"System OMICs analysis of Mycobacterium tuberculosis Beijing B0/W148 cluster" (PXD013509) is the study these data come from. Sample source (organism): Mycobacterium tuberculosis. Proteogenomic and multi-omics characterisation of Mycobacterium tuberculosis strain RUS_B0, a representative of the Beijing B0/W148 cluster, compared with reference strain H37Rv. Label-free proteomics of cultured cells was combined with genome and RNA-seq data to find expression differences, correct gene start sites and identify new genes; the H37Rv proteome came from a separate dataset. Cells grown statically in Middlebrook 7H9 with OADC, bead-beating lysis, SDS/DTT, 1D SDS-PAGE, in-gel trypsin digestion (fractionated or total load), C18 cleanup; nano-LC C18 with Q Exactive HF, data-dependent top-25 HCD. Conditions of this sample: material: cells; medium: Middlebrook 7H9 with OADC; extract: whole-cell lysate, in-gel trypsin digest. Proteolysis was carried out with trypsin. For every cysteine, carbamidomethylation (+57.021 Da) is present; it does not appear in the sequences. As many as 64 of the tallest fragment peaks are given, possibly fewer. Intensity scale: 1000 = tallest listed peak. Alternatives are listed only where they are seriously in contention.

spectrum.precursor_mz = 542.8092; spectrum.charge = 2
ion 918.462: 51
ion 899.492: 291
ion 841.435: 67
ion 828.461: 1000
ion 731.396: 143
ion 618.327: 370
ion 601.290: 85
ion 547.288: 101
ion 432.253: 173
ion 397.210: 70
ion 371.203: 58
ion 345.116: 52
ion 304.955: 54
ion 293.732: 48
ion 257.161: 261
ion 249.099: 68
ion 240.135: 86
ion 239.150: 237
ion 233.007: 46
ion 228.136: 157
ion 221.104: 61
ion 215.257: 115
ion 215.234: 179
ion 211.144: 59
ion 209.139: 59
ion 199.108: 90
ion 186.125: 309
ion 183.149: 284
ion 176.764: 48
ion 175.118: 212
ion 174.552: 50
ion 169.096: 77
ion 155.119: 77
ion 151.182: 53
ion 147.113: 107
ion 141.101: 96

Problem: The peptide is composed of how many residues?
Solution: A total of 11 residues.

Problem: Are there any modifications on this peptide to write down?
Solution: No modifications to list.

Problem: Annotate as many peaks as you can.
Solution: 175.118 y1, 432.253 y4, 547.288 y5, 618.327 y6, 731.396 y7, 828.461 y8, 899.492 y9, 186.125 b2, 257.161 b3, 601.290 y6-NH3, 169.096 b2-NH3, 239.150 b3-H2O, 240.135 b3-NH3, 183.149 PI-CO internal, 211.144 PI internal, 397.210 PIAD internal

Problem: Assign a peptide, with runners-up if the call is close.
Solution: GKAPIADVTGR
Conf.: confident, 99%